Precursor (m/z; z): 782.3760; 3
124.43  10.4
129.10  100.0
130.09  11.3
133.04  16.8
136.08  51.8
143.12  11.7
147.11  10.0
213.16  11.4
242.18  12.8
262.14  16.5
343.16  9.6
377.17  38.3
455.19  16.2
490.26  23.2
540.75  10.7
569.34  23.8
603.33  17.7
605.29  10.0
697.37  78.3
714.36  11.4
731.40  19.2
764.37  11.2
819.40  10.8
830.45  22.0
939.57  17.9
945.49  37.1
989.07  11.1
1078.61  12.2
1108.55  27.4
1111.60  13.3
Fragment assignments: y1-H2O at 129.10, y1-NH3 at 130.09, imm C(cam) at 133.04, imm Y at 136.08, y1 at 147.11, b2 at 242.18, y2 at 262.14, y3 at 377.17, y4 at 490.26, y5 at 603.33, y6-NH3 at 714.36, y6 at 731.40, y7 at 830.45, y8 at 945.49, y9 at 1108.55
Candidates, best first:
1. IKPGYMGTAASC[+57.0215]YDVQIIDDK (0.99)
Modifications: carbamidomethylation on C12
Chemical formula: C102H161N25O34S2
Monoisotopic mass: 2344.1079 Da
Backbone bonds with an ion: 10 of 20
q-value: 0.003
Precursor neutral mass: 2344.106 Da
Order not fixed by the main ion series: I1-K2, P3-C12

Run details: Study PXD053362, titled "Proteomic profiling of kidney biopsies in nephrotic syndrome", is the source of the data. The specimen is from Homo sapiens. Conditions of this sample: material: laser-microdissected kidney biopsy tissue (FFPE); clinical group: idiopathic nephrotic syndrome. The digest was prepared with trypsin. MS2 spectra: HCD, acquired on Orbitrap Exploris 480.